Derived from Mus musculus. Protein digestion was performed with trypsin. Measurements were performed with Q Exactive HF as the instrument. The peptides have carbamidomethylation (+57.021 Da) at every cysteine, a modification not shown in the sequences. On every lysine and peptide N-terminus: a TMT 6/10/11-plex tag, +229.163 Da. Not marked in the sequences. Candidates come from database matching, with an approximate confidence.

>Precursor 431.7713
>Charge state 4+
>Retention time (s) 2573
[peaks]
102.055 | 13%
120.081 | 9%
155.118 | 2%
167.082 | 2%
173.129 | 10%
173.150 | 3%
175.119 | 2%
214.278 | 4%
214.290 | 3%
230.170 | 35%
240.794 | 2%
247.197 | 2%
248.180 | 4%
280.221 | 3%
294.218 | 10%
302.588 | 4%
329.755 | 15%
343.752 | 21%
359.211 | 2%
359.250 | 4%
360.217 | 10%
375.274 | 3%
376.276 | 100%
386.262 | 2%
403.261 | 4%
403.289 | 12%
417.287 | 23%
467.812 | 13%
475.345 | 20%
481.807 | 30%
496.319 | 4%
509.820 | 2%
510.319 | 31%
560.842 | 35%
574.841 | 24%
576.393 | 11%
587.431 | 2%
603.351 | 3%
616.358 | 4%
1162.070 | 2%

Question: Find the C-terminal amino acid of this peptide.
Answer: The residue is lysine (K).

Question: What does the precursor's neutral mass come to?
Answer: The calculation (m/z − 1.00728) × 4 returns 1723.056 Da.

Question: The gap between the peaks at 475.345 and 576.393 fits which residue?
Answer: The difference is 101.048, which corresponds to threonine (T), residue mass 101.048.

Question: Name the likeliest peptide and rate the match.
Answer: {"KVFEGETVK": "firm, 99%"}

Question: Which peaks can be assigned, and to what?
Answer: 102.055 -> immonium E, 120.081 -> immonium F, 230.170 -> whole tag, 294.218 -> b1^2, 343.752 -> b2^2, 359.250 -> y1-NH3, 376.276 -> y1, 417.287 -> b3^2, 475.345 -> y2, 481.807 -> b4^2, 510.319 -> b5^2, 574.841 -> b6^2, 576.393 -> y3, 587.431 -> b1, 616.358 -> b7-H2O^2

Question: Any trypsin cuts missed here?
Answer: The number of missed sites is 1: after K1.

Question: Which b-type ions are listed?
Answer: b1, b2, b3, b4, b5 and b6.

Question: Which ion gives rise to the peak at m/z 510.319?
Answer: The peak at m/z 510.319 is assigned to b5^2, which represents the first 5 residues (KVFEG), charge 2+.

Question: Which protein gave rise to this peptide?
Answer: Myotilin (Myot, Q9JIF9), residues 357 to 365.